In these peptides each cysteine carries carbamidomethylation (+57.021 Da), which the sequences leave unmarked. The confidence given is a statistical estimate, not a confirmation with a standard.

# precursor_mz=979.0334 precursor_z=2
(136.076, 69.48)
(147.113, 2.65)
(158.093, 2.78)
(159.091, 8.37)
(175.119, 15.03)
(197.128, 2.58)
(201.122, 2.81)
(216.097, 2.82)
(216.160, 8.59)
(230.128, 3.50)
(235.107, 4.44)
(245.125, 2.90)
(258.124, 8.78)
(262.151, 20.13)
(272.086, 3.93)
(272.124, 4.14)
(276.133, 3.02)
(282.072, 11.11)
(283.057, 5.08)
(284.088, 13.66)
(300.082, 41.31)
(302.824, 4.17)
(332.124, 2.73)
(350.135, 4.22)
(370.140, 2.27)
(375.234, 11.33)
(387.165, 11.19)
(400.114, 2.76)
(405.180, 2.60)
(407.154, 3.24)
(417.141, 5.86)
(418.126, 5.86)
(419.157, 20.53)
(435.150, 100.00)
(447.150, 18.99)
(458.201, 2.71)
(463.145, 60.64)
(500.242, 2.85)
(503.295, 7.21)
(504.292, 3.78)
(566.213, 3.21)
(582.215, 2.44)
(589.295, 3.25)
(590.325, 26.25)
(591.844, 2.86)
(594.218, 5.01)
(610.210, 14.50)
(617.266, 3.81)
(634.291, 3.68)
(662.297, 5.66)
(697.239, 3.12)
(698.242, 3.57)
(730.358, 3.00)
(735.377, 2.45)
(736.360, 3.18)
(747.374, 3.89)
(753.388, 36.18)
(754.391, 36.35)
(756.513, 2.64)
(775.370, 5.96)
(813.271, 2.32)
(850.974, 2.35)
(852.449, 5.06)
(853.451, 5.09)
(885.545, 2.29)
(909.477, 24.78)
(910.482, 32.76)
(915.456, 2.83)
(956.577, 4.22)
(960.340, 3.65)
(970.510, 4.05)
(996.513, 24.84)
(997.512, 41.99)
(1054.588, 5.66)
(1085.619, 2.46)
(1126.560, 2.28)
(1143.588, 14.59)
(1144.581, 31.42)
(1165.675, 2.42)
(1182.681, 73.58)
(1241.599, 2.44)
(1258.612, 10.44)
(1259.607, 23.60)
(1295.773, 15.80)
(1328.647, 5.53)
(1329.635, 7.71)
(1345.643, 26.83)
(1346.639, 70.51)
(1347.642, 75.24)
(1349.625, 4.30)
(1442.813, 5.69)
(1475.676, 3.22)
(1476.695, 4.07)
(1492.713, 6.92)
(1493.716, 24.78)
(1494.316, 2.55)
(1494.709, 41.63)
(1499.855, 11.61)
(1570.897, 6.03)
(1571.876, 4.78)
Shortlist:
1. WAEAGFLPEAELLNLRK - fairly confident
Modified residues: none | Chemical formula: C91H141N23O25 | Matched intensity: 14% | Bond coverage: 11 of 16 | Neutral mass: 1956.052 Da
Assignments: 147.113 -> y_1, 159.091 -> imm(W), 230.128 -> a_2, 258.124 -> b_2, 387.165 -> b_3, 458.201 -> b_4, 591.844 -> y_10^2, 662.297 -> b_6, 756.513 -> y_6, 775.370 -> b_7, 885.545 -> y_7, 956.577 -> y_8, 970.510 -> parent-NH3^2, 1085.619 -> y_9, 1165.675 -> y_10-NH3, 1182.681 -> y_10, 1295.773 -> y_11, 1442.813 -> y_12, 1499.855 -> y_13, 1570.897 -> y_14

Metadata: The specimen is from Mus musculus. Experimental condition: strain: C57BL/6; material: jejunum enterocytes. The digestion used trypsin. The spectra were recorded with HCD fragmentation.